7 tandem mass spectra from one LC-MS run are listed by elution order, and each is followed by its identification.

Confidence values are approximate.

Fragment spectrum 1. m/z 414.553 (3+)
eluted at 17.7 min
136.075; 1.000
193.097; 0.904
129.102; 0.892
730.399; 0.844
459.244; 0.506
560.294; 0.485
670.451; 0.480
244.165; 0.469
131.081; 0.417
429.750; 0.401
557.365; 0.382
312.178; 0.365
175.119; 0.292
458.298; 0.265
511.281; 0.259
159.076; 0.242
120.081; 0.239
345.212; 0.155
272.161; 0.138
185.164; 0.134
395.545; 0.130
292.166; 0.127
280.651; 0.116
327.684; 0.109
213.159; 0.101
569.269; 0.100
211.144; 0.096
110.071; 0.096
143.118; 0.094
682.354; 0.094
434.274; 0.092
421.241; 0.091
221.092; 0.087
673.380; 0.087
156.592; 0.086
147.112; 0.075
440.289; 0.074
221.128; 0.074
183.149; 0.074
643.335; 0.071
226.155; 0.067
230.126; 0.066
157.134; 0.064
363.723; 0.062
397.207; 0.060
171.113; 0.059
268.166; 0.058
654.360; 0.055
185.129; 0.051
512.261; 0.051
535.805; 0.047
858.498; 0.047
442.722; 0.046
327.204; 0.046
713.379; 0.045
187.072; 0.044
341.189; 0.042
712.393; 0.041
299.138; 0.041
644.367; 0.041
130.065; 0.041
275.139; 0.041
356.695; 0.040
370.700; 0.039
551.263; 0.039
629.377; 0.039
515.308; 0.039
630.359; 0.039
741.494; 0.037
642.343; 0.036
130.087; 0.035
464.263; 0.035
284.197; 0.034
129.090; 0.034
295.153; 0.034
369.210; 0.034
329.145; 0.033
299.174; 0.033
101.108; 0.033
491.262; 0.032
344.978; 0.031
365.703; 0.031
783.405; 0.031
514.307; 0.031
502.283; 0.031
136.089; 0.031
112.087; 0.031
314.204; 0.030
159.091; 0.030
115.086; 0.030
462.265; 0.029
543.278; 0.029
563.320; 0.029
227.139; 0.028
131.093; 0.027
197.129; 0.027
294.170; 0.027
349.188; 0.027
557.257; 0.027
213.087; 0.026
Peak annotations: Imm-K (101.108) | Imm-H (110.071) | Imm-R-NH3 (112.087) | Imm-F (120.081) | Imm-Y (136.075) | internal GI-CO (143.118) | y2²⁺ (156.592) | internal GI (171.113) | y1 (175.119) | a2 (193.097) | b2 (221.092) | y3²⁺ (230.126) | internal GIT (272.161) | y4²⁺ (280.651) | internal YK (292.166) | y2-H2O (294.170) | y2-NH3 (295.153) | y2 (312.178) | y8³⁺ (341.189) | internal YKG (349.188) | y6-H2O²⁺ (356.695) | y6²⁺ (365.703) | y9³⁺ (395.545) | y7-NH3²⁺ (421.241) | y7²⁺ (429.750) | y3 (459.244) | y8²⁺ (511.281) | b5-H2O (551.263) | y4 (560.294) | b5 (569.269) | a6 (654.360) | y5 (673.380) | b6 (682.354) | y6-H2O (712.393) | y6-NH3 (713.379) | y6 (730.399) | b7 (783.405) | y7 (858.498)
Rank 1: GYYKGITFHR - 0.99
Cleavages seen: 9 of 9
Protein: Peptidyl-prolyl cis-trans isomerase (Amuc_0949, B2UQP6)
Residues: 65-74
Taxon: Akkermansia muciniphila

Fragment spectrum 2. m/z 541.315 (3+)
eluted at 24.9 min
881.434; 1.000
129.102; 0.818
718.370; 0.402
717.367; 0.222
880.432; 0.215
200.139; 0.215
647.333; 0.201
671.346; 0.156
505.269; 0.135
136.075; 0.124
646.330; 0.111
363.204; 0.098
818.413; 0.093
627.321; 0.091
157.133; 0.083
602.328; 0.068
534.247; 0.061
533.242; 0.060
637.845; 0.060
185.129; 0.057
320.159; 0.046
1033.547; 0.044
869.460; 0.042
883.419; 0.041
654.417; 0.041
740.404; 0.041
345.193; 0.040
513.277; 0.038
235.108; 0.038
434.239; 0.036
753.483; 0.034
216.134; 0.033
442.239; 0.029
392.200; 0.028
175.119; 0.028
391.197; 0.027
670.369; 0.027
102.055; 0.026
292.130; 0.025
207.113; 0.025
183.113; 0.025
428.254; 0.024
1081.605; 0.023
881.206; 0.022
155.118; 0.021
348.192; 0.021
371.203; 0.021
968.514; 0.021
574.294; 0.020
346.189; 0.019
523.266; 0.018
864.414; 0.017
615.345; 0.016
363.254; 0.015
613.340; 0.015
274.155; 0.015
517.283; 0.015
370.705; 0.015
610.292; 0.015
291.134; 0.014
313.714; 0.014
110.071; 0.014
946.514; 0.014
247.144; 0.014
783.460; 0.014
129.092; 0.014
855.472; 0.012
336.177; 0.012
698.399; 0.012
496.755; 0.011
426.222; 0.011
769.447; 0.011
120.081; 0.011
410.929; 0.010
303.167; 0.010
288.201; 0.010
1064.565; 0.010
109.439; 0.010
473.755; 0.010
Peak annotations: Imm-E (102.055) | Imm-H (110.071) | y1-H2O (129.102) | a2 (157.133) | b2 (185.129) | y2-H2O (216.134) | y7²⁺ (370.705) | y3 (371.203) | y8-H2O²⁺ (426.222) | b4 (428.254) | y4 (442.239) | y5 (513.277) | y6-NH3 (610.292) | y6 (627.321) | b6 (654.417) | y7 (740.404) | b7 (753.483) | y9 (968.514) | y10-NH3 (1064.565) | y10 (1081.605)
Rank 1: LADKIIVELNAAHSK - 0.90
Cleavages seen: 10 of 14
Protein: Succinate CoA transferase (Amuc_0206, B2UMA1)
Residues: 151-165
Taxon: Akkermansia muciniphila
Probably co-isolated: ALYAGISKFPAEQAR [z=3] - y1 (175.119) | b3 (348.192) | y5 (574.294) | y6 (671.346) | y7 (818.413) | y8 (946.514) | y9 (1033.547)

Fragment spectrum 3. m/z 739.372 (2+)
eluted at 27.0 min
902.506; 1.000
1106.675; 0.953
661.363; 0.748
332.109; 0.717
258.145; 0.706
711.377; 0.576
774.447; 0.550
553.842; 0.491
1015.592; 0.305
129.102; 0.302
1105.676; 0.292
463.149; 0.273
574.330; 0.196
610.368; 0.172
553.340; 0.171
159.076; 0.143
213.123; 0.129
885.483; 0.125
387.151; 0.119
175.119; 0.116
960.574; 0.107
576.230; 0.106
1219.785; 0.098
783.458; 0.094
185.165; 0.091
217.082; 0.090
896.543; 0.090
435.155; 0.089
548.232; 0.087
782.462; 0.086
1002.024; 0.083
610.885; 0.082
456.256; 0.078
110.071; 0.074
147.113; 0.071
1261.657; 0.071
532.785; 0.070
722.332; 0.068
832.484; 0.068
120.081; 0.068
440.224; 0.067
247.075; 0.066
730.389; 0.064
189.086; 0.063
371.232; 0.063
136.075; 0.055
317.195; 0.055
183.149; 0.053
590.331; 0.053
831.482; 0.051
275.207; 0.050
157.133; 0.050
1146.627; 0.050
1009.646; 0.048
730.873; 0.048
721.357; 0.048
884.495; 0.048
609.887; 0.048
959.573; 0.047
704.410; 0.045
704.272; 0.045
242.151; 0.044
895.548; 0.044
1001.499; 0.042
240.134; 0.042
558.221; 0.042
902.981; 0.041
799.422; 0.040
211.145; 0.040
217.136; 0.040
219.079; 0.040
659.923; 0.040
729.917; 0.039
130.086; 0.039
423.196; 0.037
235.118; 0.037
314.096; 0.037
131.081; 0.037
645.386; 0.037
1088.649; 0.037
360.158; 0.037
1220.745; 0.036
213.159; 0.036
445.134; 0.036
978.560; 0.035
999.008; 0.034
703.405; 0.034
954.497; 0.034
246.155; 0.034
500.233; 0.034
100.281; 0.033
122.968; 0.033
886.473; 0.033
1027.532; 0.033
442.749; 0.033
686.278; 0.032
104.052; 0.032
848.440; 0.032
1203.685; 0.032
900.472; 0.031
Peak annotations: Imm-M (104.052) | y1 (175.119) | a2 (189.086) | b2 (217.082) | internal ISG-H2O (240.134) | internal VAA (242.151) | y2 (246.155) | internal ISG (258.145) | b3-H2O (314.096) | y3 (317.195) | b3 (332.109) | internal DMI (360.158) | a4 (435.155) | y9-H2O²⁺ (442.749) | b4-H2O (445.134) | b4 (463.149) | b5-H2O (558.221) | y6 (574.330) | b5 (576.230) | y7 (661.363) | b6-H2O (686.278) | y8 (774.447) | y9-H2O (884.495) | y9-NH3 (885.483) | y9 (902.506) | y10 (1015.592) | y11 (1146.627) | y12 (1261.657)
Rank 1: SEDMIQISGTVAAR - 0.99
Cleavages seen: 10 of 13
Protein: Aspartate--tRNA(Asp/Asn) ligase (aspS, B2UKU7)
Residues: 69-82
Taxon: Akkermansia muciniphila

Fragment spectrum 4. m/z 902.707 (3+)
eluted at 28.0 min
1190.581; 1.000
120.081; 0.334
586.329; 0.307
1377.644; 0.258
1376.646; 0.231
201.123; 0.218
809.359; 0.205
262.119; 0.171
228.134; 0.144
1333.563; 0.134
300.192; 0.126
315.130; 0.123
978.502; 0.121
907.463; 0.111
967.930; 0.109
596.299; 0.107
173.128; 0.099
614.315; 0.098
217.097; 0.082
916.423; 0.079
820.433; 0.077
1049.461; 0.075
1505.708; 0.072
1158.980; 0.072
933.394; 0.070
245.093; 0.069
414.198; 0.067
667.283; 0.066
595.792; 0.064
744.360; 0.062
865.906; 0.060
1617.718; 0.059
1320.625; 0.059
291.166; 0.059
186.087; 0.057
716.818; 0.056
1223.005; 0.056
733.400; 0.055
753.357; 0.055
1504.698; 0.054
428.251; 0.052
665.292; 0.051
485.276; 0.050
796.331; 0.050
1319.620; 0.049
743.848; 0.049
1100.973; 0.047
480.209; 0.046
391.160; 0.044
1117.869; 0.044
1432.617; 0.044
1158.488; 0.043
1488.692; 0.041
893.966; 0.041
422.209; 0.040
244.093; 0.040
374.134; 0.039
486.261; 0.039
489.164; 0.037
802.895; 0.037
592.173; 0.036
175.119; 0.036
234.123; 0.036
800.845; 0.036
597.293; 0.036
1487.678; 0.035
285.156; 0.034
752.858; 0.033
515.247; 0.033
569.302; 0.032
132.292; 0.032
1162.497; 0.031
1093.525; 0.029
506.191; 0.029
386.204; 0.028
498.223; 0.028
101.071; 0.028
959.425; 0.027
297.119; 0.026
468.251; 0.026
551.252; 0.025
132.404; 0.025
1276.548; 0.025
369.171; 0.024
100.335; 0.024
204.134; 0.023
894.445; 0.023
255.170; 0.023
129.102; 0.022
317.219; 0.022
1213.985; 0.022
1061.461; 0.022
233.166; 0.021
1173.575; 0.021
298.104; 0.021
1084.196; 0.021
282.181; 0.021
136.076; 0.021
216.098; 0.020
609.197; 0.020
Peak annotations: Imm-Q (101.071) | Imm-F (120.081) | y1-H2O (129.102) | Imm-Y (136.076) | y2 (204.134) | a2 (234.123) | b2-NH3 (245.093) | b2 (262.119) | internal GQV (285.156) | y3 (291.166) | b3-NH3 (374.134) | b3 (391.160) | y4 (422.209) | b4-NH3 (489.164) | b4 (506.191) | y5 (551.252) | b5-NH3 (592.173) | b5 (609.197) | y6 (665.292) | y12²⁺ (667.283) | y13²⁺ (716.818) | y7 (796.331) | y15-NH3²⁺ (800.845) | y15²⁺ (809.359) | y16²⁺ (865.906) | y17²⁺ (916.423) | y8 (933.394) | y18-NH3²⁺ (959.425) | y18²⁺ (967.930) | y19²⁺ (1049.461) | y9 (1061.461) | y20²⁺ (1100.973) | y21²⁺ (1158.488) | y21²⁺ M+1 (1158.980) | y10 (1162.497) | y22-H2O²⁺ (1213.985) | y22²⁺ (1223.005) | y11 (1276.548) | y12 (1333.563) | y13 (1432.617) | y15 (1617.718)
Rank 1: FNEDCYCTIGQVGNTQHMNEMSGK - 0.99
Cleavages seen: 20 of 23
Protein: Large ribosomal subunit protein uL2 (rplB, B2UMT7)
Residues: 184-207
Taxon: Akkermansia muciniphila
Probably co-isolated: SLVQGEPDASSFPSGGLR [z=2] - y1 (175.119) | b2 (201.123) | b3 (300.192) | b4 (428.251) | y6 (586.329) | b6 (614.315) | y7 (733.400) | y8 (820.433) | y9 (907.463) | y10 (978.502) | y11 (1093.525) | y12 (1190.581) | y13 (1319.620) | y14 (1376.646) | y15 (1504.698)

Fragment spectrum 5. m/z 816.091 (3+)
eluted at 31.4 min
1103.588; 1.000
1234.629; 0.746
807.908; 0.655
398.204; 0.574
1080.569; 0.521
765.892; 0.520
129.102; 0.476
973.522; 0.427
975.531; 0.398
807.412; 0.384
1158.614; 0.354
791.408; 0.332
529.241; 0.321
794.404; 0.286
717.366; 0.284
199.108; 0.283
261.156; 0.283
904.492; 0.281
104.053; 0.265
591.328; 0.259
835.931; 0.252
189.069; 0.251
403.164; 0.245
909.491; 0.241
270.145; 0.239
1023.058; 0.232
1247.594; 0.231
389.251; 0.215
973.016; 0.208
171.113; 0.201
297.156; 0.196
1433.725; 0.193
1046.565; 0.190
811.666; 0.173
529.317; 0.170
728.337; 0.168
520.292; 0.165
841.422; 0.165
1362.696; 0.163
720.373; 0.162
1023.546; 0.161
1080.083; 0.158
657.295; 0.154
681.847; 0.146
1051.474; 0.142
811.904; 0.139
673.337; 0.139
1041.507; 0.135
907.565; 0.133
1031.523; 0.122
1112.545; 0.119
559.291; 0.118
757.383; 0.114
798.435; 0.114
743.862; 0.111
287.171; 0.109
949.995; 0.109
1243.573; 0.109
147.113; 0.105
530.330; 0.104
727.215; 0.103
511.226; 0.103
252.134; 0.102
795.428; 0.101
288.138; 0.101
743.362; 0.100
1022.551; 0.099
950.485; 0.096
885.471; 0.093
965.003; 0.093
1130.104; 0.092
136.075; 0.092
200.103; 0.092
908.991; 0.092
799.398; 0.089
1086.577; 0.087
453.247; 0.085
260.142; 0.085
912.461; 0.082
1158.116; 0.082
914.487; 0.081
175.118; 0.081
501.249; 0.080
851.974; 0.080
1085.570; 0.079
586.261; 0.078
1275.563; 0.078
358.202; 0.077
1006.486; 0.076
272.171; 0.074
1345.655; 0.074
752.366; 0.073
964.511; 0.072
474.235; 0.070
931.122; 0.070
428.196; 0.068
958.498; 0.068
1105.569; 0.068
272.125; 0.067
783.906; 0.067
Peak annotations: Imm-M (104.053) | y1-H2O (129.102) | Imm-Y (136.075) | y1 (147.113) | b2 (189.069) | a3 (260.142) | b3 (288.138) | b4 (403.164) | y4 (529.317) | y14²⁺ (908.991) | b16-H2O²⁺ (950.485) | y15-NH3²⁺ (964.511) | y15²⁺ (973.016) | y15²⁺ M+1 (973.522) | y16²⁺ (1022.551) | y16²⁺ M+1 (1023.058) | y17²⁺ (1080.083) | y19²⁺ (1158.116)
Rank 1: MGVDVQDINRQLYQEKPWVK - 0.90
Cleavages seen: 8 of 19
Protein: Phosphoesterase RecJ domain protein (Amuc_0750, B2UQ51)
Residues: 190-209
Taxon: Akkermansia muciniphila
Probably co-isolated: TPAQMGAALAEAMKNK [z=2] - b2 (199.108) | y2 (261.156) | b3 (270.145) | y3 (389.251) | b4 (398.204) | y4 (520.292) | b5 (529.241) | y5 (591.328) | y6 (720.373) | b8 (728.337) | y7 (791.408) | b9 (841.422) | y8 (904.492) | b10 (912.461) | y9 (975.531) | b11 (1041.507) | y10 (1046.565) | y11 (1103.588) | b12 (1112.545) | y12 (1234.629) | y13 (1362.696) | y14 (1433.725)

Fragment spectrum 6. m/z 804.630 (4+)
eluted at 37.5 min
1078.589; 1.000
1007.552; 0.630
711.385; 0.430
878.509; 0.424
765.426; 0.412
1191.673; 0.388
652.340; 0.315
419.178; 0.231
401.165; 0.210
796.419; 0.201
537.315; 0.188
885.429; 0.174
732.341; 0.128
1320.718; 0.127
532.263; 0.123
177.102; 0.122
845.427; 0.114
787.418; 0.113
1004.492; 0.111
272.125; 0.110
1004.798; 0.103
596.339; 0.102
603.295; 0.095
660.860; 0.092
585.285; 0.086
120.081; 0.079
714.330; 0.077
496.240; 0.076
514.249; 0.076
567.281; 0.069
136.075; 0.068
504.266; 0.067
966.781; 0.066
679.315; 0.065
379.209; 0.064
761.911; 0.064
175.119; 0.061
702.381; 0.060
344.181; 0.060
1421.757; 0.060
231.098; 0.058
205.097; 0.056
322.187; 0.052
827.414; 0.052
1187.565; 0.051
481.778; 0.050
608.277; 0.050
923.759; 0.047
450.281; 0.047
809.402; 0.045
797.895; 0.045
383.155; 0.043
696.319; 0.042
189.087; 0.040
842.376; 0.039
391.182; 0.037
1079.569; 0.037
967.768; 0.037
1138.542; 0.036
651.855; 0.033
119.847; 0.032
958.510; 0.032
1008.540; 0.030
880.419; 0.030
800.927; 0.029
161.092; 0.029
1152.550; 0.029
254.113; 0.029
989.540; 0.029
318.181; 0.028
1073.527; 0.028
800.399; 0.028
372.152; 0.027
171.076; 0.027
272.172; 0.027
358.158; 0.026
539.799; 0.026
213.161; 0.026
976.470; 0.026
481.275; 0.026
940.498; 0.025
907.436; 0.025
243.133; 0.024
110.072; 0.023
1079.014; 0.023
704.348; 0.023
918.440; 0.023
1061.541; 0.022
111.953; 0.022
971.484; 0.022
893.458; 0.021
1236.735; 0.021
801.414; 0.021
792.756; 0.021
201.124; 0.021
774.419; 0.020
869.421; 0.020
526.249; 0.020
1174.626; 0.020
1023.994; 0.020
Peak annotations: Imm-F (120.081) | Imm-Y (136.075) | y1 (175.119) | a2 (177.102) | b2 (205.097) | b3 (318.181) | y3 (379.209) | y5 (608.277) | y6 (679.315) | y7 (842.376) | b14²⁺ (885.429) | y23³⁺ (923.759) | y24³⁺ (966.781) | b20²⁺ (1187.565)
Rank 1: GFLEDPEWNRLQQRGDVDFAYANDFGR - 0.90
Cleavages seen: 9 of 26
Protein: Twitching motility protein (Amuc_0165, B2ULW5)
Residues: 61-87
Taxon: Akkermansia muciniphila
Probably co-isolated: STTELAELIDSKFR [z=2] - b2 (189.087) | y2 (322.187) | b4 (419.178) | y3 (450.281) | b5 (532.263) | y4 (537.315) | b6 (603.295) | y5 (652.340) | b7 (732.341) | y6 (765.426) | b8 (845.427) | y7 (878.509) | b9 (958.510) | y8 (1007.552) | y9 (1078.589) | y10 (1191.673) | y11 (1320.718) | y12 (1421.757)

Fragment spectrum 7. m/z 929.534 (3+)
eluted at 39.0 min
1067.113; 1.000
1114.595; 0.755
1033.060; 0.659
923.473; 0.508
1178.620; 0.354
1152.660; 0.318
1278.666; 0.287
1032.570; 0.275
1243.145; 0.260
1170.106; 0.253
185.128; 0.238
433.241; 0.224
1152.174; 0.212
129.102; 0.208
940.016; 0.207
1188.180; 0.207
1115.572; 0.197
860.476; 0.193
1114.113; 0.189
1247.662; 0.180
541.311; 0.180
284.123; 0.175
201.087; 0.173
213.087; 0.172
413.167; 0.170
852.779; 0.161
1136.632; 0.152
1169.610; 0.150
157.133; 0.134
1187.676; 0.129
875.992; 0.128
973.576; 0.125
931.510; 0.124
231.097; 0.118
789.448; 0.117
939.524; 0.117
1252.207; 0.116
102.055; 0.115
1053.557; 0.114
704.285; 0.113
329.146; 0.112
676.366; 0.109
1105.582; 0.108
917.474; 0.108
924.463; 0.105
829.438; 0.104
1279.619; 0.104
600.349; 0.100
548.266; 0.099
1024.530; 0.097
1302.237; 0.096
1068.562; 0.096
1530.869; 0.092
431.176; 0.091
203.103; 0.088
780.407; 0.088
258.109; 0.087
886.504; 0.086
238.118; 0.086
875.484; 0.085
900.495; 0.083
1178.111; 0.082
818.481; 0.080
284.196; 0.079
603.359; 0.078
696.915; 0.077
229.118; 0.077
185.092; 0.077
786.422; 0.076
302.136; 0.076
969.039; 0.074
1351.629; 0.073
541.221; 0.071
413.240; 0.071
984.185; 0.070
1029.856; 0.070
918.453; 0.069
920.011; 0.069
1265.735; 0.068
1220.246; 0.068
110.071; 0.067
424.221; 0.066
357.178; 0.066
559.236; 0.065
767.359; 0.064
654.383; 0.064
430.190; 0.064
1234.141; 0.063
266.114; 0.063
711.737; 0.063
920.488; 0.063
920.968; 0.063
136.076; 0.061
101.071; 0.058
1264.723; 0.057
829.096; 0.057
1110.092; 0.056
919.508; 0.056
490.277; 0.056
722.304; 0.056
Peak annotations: Imm-Q (101.071) | Imm-E (102.055) | Imm-H (110.071) | y1-H2O (129.102) | Imm-Y (136.076) | a2 (157.133) | b2 (185.128) | b3 (284.196) | b4 (413.240) | y4 (424.221) | b7 (654.383) | y17²⁺ (919.508) | y17²⁺ M+1 (920.011) | y18²⁺ (969.039) | y20²⁺ (1067.113) | y22²⁺ (1152.174) | y23²⁺ (1187.676) | y23²⁺ M+1 (1188.180) | y11 (1247.662) | y24²⁺ (1252.207) | y14 (1530.869)
Rank 1: AIVEAGIPVVGHIGLLPQKVLEEGGYK - 0.90
Cleavages seen: 10 of 26
Protein: 3-methyl-2-oxobutanoate hydroxymethyltransferase (panB, B2UME9)
Residues: 126-152
Taxon: Akkermansia muciniphila
Probably co-isolated: ETAEQYWQDLEKKYLALKDGTQK [z=3] - b2 (231.097) | b3 (302.136) | b4 (431.176) | y4 (433.241) | y5 (548.266) | b5 (559.236) | y6 (676.366) | b6 (722.304) | y7 (789.448) | y9 (973.576) | y10 (1136.632) | y11 (1264.723)

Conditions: The sample is from Akkermansia muciniphila ATCC BAA-835. Recorded for this sample: strain: MucT (ATCC BAA-835); material: cells; medium: basal medium; treatment: vehicle control; time: 12 h. Digestion of the proteins employed trypsin. How were the spectra acquired? On Orbitrap Exploris 480, using HCD.